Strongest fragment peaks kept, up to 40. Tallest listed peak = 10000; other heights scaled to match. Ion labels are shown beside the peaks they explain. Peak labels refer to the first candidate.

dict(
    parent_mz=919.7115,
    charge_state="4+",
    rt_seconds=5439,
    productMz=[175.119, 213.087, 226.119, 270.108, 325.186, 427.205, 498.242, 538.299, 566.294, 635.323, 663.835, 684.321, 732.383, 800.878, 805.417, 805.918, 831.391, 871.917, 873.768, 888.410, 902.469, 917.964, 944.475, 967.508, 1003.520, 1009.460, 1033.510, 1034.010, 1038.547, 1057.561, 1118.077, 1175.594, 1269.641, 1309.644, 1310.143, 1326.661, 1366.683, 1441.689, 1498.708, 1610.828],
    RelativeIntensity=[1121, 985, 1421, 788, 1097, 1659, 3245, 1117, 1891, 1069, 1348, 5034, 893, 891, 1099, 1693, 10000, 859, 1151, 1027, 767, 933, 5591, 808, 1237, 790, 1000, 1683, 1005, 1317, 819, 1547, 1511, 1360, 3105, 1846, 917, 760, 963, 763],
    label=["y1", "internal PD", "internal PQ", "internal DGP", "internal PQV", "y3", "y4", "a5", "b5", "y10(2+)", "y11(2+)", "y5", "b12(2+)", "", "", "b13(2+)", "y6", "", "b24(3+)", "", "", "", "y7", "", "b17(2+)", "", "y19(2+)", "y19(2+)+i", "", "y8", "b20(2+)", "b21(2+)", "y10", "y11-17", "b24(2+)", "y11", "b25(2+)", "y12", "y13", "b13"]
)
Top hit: VTVEHPDKLEEK[Carboxymethyl]FPQVAATGDGPDIIFWAHDR
Match probability: 0.20
Alternative assignments: VTVEHPDK[Carboxymethyl]LEEKFPQVAATGDGPDIIFWAHDR - 0.20
The site of the modification is ambiguous.
Observed mass: 3674.817 Da

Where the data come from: The sample is from Homo sapiens. Cross-linking mass spectrometry of recombinant DNMT3A1 (residues 1-427) bound to H3Kc36me2-modified nucleosomes, to map the interfaces between the methyltransferase and the nucleosome. All runs come from one cross-linked complex and are repeat injections or replicates, with no condition groups. Sample conditions: material: recombinant DNMT3A1 (1-427) in complex with H3Kc36me2 nucleosomes; treatment: EDC/sulfo-NHS cross-linking; extract: gel bands above DNMT3A1 1-427, tryptic digest. The digest was prepared with trypsin. Run on Orbitrap Fusion Lumos.